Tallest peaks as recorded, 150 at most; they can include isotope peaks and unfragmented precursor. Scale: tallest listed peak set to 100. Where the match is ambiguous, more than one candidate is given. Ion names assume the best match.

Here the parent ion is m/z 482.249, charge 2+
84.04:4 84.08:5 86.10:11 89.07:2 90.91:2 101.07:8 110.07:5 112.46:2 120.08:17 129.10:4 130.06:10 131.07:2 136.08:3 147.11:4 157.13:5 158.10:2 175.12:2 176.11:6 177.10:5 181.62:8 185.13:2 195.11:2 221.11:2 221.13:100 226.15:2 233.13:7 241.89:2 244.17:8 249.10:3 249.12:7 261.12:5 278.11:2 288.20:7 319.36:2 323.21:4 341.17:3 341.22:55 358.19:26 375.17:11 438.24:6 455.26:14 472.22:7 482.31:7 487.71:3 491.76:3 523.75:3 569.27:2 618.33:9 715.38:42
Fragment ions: imm(K-NH3) = 84.08; imm(F) = 120.08; y1-H2O = 129.10; imm(Y) = 136.08; y1 = 147.11; a2 = 221.13; y2-H2O = 226.15; internal PY-CO = 233.13; y2 = 244.17; b2 = 249.12; internal PY = 261.12; internal YN = 278.11; y3-H2O = 323.21; y3 = 341.22; y6^2+ = 358.19; internal PYN = 375.17; y4-NH3 = 438.24; y4 = 455.26; internal PYNP = 472.22; internal PYNPP = 569.27; y5 = 618.33; y6 = 715.38
Top candidate: TFPYNPPK (very strong)
Modified residues: none | Chemical formula: C47H66N10O12 | Monoisotopic mass: 962.4862 Da | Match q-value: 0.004 | Measured neutral mass: 962.483 Da | Specificity: one end was not made by the enzyme | Order not shown by the fragments: T1-F2

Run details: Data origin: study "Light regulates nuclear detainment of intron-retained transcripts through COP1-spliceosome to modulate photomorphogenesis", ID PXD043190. The sample derives from Arabidopsis thaliana. Recorded for this sample: genotype: DCS1 overexpression (YFP tag); treatment: immunoprecipitation bait DCS1 (YFP tag). Digestion enzyme: trypsin. Fragmentation: HCD; instrument: Orbitrap Fusion.